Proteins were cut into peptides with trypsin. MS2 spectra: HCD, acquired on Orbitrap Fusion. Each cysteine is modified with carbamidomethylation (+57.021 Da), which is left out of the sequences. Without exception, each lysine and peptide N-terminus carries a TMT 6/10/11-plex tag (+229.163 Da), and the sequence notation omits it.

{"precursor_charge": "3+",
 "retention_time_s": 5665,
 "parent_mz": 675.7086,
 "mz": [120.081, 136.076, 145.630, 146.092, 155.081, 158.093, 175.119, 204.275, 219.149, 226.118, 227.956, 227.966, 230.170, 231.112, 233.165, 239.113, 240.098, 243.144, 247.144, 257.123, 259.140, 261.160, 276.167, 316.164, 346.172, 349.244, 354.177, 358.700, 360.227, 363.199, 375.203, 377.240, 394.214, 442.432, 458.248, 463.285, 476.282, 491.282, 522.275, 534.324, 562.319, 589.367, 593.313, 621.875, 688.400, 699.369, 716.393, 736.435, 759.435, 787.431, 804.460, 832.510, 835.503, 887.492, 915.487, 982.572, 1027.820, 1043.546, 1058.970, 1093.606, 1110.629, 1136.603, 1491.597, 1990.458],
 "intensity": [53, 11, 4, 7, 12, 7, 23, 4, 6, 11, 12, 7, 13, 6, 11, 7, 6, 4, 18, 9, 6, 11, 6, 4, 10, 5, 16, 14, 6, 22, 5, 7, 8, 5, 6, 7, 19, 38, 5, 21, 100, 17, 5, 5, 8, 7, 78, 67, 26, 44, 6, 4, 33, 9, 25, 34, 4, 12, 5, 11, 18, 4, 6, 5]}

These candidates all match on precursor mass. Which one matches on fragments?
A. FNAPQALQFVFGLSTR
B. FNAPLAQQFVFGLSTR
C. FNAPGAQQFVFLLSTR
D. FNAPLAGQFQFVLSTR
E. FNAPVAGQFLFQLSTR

Best fit: C

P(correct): 99%
Peak identities: {"y1 +R": 175.119, "y2 +T": 276.167, "y3 +S": 363.199, "y4 +L": 476.282, "y5 +L": 589.367, "y6 +F": 736.435, "y7 +V": 835.503, "y8 +F": 982.572, "y9 +Q": 1110.629, "b1 +F": 377.240, "b2 +N": 491.282, "b3 +A": 562.319, "b5 +PG": 716.393, "b6 +A": 787.431, "b7 +Q": 915.487, "b8 +Q": 1043.546, "y1-NH3": 158.093, "y2-NH3": 259.140, "y3-NH3": 346.172, "y9-NH3": 1093.606, "b5-NH3": 699.369, "a1": 349.244, "a2": 463.285, "a3": 534.324, "a5": 688.400, "a6": 759.435, "a7": 887.492, "internal PG": 155.081, "internal FV-CO": 219.149, "internal APG": 226.118, "internal FL-CO": 233.165, "internal FV": 247.144, "internal QQ": 257.123, "internal FL": 261.160, "internal PGAQ": 354.177, "internal VFL": 360.227, "internal QFV": 375.203, "internal FVF": 394.214, "immonium F": 120.081, "tag ion": 230.170}